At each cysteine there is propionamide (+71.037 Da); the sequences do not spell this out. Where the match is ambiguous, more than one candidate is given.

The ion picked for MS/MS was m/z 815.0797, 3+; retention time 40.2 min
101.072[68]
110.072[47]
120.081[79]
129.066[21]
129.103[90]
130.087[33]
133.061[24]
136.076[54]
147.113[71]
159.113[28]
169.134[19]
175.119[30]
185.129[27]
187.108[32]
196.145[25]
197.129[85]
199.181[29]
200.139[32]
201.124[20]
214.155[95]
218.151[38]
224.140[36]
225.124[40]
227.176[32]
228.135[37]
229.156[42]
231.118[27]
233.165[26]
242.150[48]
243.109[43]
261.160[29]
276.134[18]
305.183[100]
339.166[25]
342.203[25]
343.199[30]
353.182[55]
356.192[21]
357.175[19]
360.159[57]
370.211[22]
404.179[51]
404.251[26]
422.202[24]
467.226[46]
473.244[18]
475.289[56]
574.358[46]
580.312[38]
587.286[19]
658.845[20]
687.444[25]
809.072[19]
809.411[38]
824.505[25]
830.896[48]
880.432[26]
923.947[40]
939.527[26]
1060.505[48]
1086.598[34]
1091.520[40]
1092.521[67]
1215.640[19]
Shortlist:
  QLQNLSVNDDTEFDHIVAVSAK (confidence 0.99)
Modifications: none
Chemical formula: C105H167N29O38
Share of listed intensity explained: 63%
Measured neutral mass: 2442.217 Da
Order not shown by the fragments: Q1-L2, N4-L5, N8-D10
Peak assignments: 305.183 [y3]; 214.155 [a2]; 129.103 [y1-H2O]; 120.081 [imm. F]; 147.113 [y1]; 101.072 [a1]; 475.289 [y5]; 353.182 [b3-NH3]; 242.150 [b2]; 830.896 [y15++]; 110.072 [imm. H]; 467.226 [b4-NH3]; 574.358 [y6]; 243.109 [int(QN)]; 225.124 [b2-NH3]; 923.947 [y17++]; 218.151 [y2]; 809.411 [prec-H2O+++ isotope]; 580.312 [b5-NH3]; 228.135 [int(NL)]; 224.140 [b2-H2O]; 1086.598 [y10]; 130.087 [y1-NH3]; 187.108 [int(SV)]; 200.139 [y2-H2O]; 159.113 [int(SV-CO)]; 404.251 [y4]; 880.432 [y16++]; 939.527 [y9]; 824.505 [y8]; 687.444 [y7]; 370.211 [b3]; 356.192 [int(LQN)]; 201.124 [y2-NH3]; 658.845 [y12++]; 809.072 [prec-H2O+++]; 1215.640 [y11]

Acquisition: Peptides were generated by digestion with trypsin. The data come from Q Exactive.